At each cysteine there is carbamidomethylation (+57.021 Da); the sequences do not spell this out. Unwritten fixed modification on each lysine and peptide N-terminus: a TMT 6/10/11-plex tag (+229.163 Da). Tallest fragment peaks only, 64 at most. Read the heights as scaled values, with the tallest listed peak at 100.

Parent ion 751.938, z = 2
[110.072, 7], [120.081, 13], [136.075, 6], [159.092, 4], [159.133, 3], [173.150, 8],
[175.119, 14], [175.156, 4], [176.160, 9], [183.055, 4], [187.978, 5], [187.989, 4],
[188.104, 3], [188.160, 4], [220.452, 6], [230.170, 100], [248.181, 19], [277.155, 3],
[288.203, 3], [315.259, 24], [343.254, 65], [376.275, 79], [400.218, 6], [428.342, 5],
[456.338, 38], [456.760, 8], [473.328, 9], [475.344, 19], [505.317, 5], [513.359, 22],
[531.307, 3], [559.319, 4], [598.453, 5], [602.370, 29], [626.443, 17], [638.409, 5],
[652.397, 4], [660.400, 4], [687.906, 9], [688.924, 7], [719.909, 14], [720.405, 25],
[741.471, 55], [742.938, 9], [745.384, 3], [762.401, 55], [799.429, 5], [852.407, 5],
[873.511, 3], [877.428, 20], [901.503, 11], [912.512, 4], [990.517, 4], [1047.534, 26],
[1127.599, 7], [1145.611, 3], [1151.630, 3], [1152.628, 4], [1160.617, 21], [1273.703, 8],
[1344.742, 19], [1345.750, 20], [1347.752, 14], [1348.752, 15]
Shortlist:
* LLGIDCPEK (99%)
PTMs: only the fixed ones
Explained intensity: 64%
Bond coverage: 8 of 8
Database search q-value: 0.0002
Observed mass: 1501.861 Da
Stretches of unproven order: none
Peak annotations: 230.17 -> whole tag, 315.26 -> a1, 343.25 -> b1, 376.28 -> y1, 428.34 -> a2, 456.34 -> b2, 505.32 -> y2, 513.36 -> b3, 598.45 -> a4, 602.37 -> y3, 626.44 -> b4, 741.47 -> b5, 742.94 -> parent-H2O^2+, 762.40 -> y4, 873.51 -> a6, 877.43 -> y5, 901.50 -> b6, 990.52 -> y6, 1047.53 -> y7, 1127.60 -> b8, 1160.62 -> y8

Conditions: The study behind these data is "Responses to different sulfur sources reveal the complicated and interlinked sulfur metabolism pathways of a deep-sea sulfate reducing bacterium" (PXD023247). The analysed material came from Oceanidesulfovibrio marinus. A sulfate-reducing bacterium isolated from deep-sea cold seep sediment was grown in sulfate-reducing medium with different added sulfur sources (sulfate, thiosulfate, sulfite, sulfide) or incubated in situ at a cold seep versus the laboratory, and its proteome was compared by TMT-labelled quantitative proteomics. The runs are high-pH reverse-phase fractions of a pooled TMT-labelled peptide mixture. Peptides were generated by digestion with trypsin. The instrument was Q Exactive Plus, and the fragmentation method was HCD.